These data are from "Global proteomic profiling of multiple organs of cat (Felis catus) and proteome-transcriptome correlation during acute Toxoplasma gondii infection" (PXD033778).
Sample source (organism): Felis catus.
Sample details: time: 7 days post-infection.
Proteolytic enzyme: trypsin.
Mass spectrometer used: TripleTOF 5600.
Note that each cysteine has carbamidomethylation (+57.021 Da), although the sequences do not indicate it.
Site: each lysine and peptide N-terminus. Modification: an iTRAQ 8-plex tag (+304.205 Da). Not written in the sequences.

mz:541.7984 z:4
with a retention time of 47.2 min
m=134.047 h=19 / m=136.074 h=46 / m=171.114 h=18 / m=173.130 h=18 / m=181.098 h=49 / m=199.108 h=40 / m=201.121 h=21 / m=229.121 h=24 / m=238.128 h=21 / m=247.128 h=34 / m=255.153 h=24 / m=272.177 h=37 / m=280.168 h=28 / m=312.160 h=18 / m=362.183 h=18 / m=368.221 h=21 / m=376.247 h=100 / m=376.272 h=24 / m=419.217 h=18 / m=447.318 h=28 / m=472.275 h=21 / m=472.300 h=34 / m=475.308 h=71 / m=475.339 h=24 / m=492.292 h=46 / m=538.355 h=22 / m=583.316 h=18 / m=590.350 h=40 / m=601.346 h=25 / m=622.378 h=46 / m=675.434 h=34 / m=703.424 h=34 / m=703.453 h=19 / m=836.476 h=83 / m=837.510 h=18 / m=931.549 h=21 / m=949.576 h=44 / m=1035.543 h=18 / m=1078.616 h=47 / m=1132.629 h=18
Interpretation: LDGLVETPTGYIESLPR
Probability: 90%
Mods: only the fixed ones | Formula: C90[13C]7H158N23[15N]O31 | Cleavages seen: 8 of 16 | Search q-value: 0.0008 | Protein match: Nucleosome assembly protein 1 like 1 (NAP1L1, A0ABI7WVD6) | Protein positions: 56-72 | Organism: Felis catus | Observed mass: 2163.164 Da
Fragment assignments: 136.074 [imm(Y)]; 272.177 [y2]; 472.300 [y4]; 583.316 [y5-18]; 590.350 [b3]; 601.346 [y5]; 675.434 [a4]; 703.424 [b4]; 931.549 [b6]; 1035.543 [y9]; 1132.629 [y10]